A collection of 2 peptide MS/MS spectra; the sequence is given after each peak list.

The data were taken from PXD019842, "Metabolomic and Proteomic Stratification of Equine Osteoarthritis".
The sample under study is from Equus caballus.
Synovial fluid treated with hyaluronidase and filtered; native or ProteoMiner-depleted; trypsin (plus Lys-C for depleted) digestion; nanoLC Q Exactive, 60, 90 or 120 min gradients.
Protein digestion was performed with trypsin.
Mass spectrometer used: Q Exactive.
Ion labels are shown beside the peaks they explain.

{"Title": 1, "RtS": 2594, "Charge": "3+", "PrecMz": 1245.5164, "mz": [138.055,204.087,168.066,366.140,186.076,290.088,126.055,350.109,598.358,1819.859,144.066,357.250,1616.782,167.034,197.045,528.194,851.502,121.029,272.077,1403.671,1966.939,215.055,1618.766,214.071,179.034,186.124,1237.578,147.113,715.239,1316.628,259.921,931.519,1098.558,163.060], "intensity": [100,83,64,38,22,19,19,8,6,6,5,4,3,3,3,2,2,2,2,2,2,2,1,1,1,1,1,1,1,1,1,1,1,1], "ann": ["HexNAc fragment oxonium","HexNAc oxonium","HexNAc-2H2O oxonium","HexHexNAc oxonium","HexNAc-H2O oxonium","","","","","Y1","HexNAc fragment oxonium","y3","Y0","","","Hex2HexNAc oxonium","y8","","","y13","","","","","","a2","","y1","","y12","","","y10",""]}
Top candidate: NVSSMC(+57.02)SPNSPVPIK, glycosylated (about 2118 Da of glycan, composition uncertain)
Estimated probability: 0.90
Close rivals: -

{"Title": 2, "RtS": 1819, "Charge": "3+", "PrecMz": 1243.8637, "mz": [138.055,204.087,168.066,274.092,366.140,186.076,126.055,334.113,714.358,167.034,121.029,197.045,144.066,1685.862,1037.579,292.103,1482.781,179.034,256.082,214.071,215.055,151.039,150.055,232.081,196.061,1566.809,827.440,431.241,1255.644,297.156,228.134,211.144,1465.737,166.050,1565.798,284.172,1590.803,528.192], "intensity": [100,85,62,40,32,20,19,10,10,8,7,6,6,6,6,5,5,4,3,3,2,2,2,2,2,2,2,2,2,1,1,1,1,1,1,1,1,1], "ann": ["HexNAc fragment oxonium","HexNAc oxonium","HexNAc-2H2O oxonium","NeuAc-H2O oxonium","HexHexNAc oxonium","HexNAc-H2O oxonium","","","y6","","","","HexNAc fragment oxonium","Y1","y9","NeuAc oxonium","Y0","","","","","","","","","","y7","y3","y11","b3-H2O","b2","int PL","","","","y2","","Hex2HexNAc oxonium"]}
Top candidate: N(+2245.80)LSMPLLPADFHK with an M+1 precursor
Estimated probability: 0.90
Close rivals: -